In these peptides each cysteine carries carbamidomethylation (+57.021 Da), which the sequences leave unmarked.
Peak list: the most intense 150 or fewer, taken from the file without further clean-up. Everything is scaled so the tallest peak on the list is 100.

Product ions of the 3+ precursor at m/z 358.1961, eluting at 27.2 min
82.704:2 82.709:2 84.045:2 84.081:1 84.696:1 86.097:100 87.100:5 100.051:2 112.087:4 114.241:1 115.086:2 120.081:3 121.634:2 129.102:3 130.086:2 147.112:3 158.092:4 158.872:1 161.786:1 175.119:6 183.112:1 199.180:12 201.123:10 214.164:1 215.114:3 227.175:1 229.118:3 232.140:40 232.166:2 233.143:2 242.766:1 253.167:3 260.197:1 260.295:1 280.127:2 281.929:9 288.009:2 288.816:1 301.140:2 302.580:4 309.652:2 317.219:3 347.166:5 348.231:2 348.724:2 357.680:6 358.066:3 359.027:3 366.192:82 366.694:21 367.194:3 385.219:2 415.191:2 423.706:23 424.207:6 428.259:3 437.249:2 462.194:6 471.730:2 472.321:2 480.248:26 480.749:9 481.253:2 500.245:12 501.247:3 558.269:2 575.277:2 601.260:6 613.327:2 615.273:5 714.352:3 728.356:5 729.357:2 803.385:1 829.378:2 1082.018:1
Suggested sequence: ILDLRDDGR
Match probability: 99%
Precursor error: -0.7 ppm | Intensity explained: 79% | Backbone bonds with an ion: 8 of 8 | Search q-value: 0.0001 | Protein match: Translation initiation factor 5A-like N-terminal domain-containing protein (ASPBRDRAFT_29489, A0A1L9ULJ6) | Position in protein: 469-477 | Protein's organism: Aspergillus brasiliensis | Residues the ladder does not order: none
Annotated peaks:
ion	m/z
imm. L/I	86.10
y6^2	366.19
y2	232.14
y8^2	480.25
y7^2	423.71
y6^2 iso1	366.69
a2	199.18
internal DLRD	500.25
internal LD-CO	201.12
y8^2 iso1	480.75
y7^2 iso1	424.21
y4	462.19
y1	175.12
imm. L/I iso1	87.10
y3	347.17
y1-NH3	158.09
imm. R-NH3	112.09
internal LD	229.12
y6-NH3	714.35
y6^2 iso2	367.19
y2-NH3	215.11
internal DLRD iso1	501.25
internal DLR	385.22
y2 iso1	233.14
y5^2	309.65
y7-NH3	829.38
y7-NH3^2	415.19
y8^2 iso2	481.25
y5-NH3^2	301.14
y8-NH3^2	471.73
b2	227.18

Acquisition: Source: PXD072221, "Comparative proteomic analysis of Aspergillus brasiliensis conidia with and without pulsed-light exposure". The sample was prepared from Aspergillus brasiliensis CBS 101740. The proteins underwent trypsin digestion. The instrument in this experiment was Q Exactive HF.